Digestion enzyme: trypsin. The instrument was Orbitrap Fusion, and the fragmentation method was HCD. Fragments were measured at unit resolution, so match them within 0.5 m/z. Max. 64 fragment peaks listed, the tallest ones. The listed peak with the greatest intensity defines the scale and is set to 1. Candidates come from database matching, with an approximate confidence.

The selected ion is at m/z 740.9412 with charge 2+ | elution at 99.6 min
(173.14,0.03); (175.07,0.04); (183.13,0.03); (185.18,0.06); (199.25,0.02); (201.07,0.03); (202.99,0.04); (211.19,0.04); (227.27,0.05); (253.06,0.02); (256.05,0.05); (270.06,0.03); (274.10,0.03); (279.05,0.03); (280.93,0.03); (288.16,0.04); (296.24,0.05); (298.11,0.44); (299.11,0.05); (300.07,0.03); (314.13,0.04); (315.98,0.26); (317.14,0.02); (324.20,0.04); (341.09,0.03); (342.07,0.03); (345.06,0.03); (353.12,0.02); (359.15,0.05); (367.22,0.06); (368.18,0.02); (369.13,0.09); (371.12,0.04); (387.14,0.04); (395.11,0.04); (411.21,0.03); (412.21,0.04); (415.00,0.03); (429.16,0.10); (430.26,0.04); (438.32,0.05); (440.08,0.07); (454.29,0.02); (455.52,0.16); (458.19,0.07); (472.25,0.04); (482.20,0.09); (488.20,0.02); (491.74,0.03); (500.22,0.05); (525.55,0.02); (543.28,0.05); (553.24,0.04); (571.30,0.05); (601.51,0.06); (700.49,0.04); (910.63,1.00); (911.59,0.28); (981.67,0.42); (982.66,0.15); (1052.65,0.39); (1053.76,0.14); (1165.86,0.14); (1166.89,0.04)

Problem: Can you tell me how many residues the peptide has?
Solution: The peptide has 14 residues.

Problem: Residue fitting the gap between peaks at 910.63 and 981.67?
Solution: The difference is 71.04, which corresponds to alanine (A), residue mass 71.04.

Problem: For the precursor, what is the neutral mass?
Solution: With 1.00728 as the proton mass, (m/z − 1.00728) × 2 = 1479.868 Da.

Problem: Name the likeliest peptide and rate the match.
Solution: DSILAAPLVIEIAR (confidence 99%)

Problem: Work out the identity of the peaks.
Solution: 359.15 = y(3) +IAR, 488.20 = y(4) +E, 601.51 = y(5) +I, 700.49 = y(6) +V, 910.63 = y(8) +PL, 981.67 = y(9) +A, 1052.65 = y(10) +A, 1165.86 = y(11) +L, 202.99 = b(2) +DS, 315.98 = b(3) +I, 429.16 = b(4) +L, 500.22 = b(5) +A, 571.30 = b(6) +A, 185.18 = b(2)-H2O, 298.11 = b(3)-H2O, 411.21 = b(4)-H2O, 482.20 = b(5)-H2O, 553.24 = b(6)-H2O, 288.16 = a(3), 472.25 = a(5), 543.28 = a(6), 430.26 = b(4) isotope, 911.59 = y(8) isotope, 982.66 = y(9) isotope, 1053.76 = y(10) isotope, 1166.89 = y(11) isotope

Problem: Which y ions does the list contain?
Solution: y3, y4, y5, y6, y8, y9, y10 and y11.